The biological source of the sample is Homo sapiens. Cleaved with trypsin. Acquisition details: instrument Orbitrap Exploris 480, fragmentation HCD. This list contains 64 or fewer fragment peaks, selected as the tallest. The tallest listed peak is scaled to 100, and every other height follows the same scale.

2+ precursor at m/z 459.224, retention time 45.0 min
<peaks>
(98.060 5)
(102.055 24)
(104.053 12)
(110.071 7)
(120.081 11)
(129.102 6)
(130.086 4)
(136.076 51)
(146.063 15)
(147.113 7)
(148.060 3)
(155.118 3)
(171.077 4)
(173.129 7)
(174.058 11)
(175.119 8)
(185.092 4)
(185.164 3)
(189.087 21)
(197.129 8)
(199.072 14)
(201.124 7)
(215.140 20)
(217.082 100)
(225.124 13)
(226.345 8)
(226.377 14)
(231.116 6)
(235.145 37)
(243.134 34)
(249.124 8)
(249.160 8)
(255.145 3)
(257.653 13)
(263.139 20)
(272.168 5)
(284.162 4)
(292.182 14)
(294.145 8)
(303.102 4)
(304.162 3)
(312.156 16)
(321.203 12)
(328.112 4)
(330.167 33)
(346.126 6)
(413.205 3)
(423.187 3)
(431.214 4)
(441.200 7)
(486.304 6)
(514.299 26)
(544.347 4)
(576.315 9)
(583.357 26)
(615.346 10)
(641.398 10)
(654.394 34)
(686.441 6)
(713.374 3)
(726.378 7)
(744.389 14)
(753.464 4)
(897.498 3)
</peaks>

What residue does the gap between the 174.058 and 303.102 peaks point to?
The observed gap, 129.044, agrees with the residue mass of glutamate (E), 129.043.

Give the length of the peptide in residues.
Residue count: 7.

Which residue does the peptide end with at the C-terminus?
Arginine (R)

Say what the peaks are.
{"175.119": "y1", "304.162": "y2", "514.299": "y4", "257.653": "y4(2+)", "615.346": "y5", "744.389": "y6", "174.058": "b1", "303.102": "b2", "726.378": "y6-H2O", "146.063": "a1", "102.055": "E immonium", "104.053": "M immonium"}

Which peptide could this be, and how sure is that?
{"(ac)-METPIER": 0.99}